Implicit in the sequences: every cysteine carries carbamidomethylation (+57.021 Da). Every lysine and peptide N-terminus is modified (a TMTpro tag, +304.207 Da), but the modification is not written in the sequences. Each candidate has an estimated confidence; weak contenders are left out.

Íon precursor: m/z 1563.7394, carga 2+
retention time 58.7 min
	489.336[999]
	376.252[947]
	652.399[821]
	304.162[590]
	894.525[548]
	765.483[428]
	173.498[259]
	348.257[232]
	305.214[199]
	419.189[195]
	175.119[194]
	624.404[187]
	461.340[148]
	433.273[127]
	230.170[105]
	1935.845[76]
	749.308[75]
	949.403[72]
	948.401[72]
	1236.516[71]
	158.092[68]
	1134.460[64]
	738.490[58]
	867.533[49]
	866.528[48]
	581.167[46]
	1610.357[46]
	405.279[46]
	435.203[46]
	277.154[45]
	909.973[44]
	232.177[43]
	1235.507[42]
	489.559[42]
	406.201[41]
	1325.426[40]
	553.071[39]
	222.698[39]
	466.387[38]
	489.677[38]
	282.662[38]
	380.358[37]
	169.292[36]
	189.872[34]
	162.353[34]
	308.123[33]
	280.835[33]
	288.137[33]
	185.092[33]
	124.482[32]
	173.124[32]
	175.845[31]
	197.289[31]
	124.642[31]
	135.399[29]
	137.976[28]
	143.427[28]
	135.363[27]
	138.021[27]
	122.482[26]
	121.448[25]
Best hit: ALYLEPSDGVSPTQETGEAQSQDDER
Match probability: 0.90
Modified residues: only the fixed ones
Formula: C124[13C]7H205N33[15N]2O53
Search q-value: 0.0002
Organism: Rattus norvegicus
Observed mass: 3125.464 Da
Stretches of unproven order: P6-E15, G17-E18, A19-Q20, S21-D23
Annotated peaks: 158.092 -> y1-NH3; 175.119 -> y1; 185.092 -> int. PS; 277.154 -> int. LY; 304.162 -> y2; 305.214 -> whole tag; 348.257 -> a1; 376.252 -> b1; 419.189 -> y3; 461.340 -> a2; 489.336 -> b2; 624.404 -> a3; 652.399 -> b3; 749.308 -> y6; 765.483 -> b4; 866.528 -> a5; 867.533 -> a5 isotope; 894.525 -> b5; 948.401 -> y8; 949.403 -> y8 isotope; 1134.460 -> y10; 1235.507 -> y11

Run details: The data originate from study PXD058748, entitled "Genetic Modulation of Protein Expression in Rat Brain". Derived from Rattus norvegicus. Experimental condition: material: whole brain. Proteolytic enzyme: trypsin. Instrument: Orbitrap Fusion, HCD.